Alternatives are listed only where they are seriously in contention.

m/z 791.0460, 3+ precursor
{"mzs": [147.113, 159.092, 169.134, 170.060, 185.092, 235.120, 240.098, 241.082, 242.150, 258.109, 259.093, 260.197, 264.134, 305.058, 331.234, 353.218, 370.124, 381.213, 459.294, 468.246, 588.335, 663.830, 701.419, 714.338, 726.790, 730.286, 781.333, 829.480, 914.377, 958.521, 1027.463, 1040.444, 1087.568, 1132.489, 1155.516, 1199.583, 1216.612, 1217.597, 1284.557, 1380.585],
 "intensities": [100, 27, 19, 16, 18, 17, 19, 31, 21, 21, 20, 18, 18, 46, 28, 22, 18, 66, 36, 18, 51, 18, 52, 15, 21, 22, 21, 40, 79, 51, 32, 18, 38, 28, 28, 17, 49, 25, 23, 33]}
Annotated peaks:
- 147.113: y1 +K
- 260.197: y2 +I
- 331.234: y3 +A
- 459.294: y4 +Q
- 588.335: y5 +E
- 701.419: y6 +L
- 829.480: y7 +Q
- 958.521: y8 +E
- 1087.568: y9 +E
- 1216.612: y10 +E
- 185.092: b2 +PS
- 381.213: b4 +PV
- 468.246: b5 +S
- 914.377: b9
- 1027.463: b10 +L
- 1155.516: b11 +Q
- 1284.557: b12 +E
- 1199.583: y10-NH3
- 663.830: y11-H2O^2
- 264.134: b3-H2O
- 781.333: b8-H2O
- 353.218: a4
- 240.098: internal QE-H2O
- 241.082: internal EE-H2O
- 242.150: internal LQ
- 258.109: internal QE
- 259.093: internal EE
Candidate sequences: {"PSPVSSEDDLQEEEQLEQAIK": "near certain, 99%"}
Modified residues: none
Calculated mass: 2370.1074 Da
Error: +3.7 ppm
Explained intensity: 75%
Bonds covered: 15 of 20
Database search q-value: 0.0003
Protein match: Secretogranin-2 (Scg2, Q03517)
Organism: Mus musculus
Observed mass: 2370.116 Da
Termini: one end was not made by the enzyme
Residues whose order the peaks leave open: P1-S2, P3-V4, S6-D9

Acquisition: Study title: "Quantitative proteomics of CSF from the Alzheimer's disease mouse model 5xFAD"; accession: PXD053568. Sample species: Mus musculus. Recorded for this sample: material: cerebrospinal fluid. enzyme=trypsin. How were the spectra acquired? On Q Exactive HF, using HCD.